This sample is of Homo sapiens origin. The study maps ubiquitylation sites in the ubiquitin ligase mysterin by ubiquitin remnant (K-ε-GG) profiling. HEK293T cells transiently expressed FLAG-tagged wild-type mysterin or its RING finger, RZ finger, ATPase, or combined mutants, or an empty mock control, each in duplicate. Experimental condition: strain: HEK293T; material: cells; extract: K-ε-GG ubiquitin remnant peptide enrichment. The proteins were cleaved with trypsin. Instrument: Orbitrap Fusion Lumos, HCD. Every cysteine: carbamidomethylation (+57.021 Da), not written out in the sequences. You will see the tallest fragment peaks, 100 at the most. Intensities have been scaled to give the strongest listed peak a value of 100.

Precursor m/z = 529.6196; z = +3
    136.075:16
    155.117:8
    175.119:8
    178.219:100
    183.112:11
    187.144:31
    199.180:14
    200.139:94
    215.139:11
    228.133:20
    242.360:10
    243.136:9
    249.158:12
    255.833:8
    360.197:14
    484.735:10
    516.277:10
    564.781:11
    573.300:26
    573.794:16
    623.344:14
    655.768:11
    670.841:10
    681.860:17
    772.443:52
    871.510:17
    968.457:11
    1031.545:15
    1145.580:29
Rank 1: NITINCVK[+114.0429]GINAR, 0.99
Mods: a diglycine remnant of ubiquitin on K8 | Precursor error: +0.7 ppm | Intensity explained: 55% | Bond coverage: 7 of 12 | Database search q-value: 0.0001
Assignments:
y1 175.119
IT-CO internal 187.144
a2 200.139
IT internal 215.139
b2 228.133
y3 360.197
y8^2 516.277
y9-NH3^2 564.781
y9^2 573.300
y6 772.443
y7 871.510
y8 1031.545
y9 1145.580